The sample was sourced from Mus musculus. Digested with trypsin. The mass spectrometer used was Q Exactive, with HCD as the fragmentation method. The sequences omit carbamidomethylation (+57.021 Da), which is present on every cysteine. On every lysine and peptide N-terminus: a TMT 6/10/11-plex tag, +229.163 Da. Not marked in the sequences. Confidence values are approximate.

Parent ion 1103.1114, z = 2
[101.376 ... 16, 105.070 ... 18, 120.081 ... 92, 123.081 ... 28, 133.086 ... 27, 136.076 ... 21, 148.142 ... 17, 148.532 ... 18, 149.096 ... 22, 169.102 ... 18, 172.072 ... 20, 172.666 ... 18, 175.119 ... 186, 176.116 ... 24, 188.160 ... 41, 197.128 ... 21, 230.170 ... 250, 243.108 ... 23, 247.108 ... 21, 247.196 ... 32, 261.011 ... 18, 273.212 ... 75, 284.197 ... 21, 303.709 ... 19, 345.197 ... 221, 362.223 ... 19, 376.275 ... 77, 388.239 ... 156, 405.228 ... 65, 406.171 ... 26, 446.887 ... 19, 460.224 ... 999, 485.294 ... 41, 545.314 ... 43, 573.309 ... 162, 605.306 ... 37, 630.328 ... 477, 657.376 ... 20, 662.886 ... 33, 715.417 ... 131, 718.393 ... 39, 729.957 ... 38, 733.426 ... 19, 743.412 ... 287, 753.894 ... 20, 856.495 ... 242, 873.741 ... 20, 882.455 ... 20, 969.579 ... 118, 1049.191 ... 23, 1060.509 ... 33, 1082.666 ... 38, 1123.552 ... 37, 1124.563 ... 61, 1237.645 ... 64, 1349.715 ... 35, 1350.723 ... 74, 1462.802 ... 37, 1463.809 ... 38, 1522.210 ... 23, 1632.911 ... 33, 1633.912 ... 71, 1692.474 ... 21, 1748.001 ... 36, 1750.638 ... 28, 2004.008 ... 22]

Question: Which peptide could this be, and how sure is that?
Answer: DDIGIILINQYIAEMVR [0.99]

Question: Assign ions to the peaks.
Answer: 136.076 (imm Y), 175.119 (y1), 230.170 (cleaved tag), 243.108 (NQ internal), 284.197 (IGI internal), 345.197 (b1), 405.228 (y3), 406.171 (NQY internal), 460.224 (b2), 545.314 (a3), 573.309 (b3), 605.306 (y5), 630.328 (b4), 715.417 (a5), 718.393 (y6), 743.412 (b5), 856.495 (b6), 969.579 (b7), 1082.666 (b8), 1123.552 (y9), 1349.715 (y11), 1462.802 (y12), 1463.809 (y12 isotope), 1632.911 (y14)

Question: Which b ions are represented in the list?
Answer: b1, b2, b3, b4, b5, b6, b7 and b8.

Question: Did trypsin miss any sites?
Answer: No missed cleavages.

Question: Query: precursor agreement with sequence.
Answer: Theory gives m/z 1103.1112; the error is then +0.2 ppm.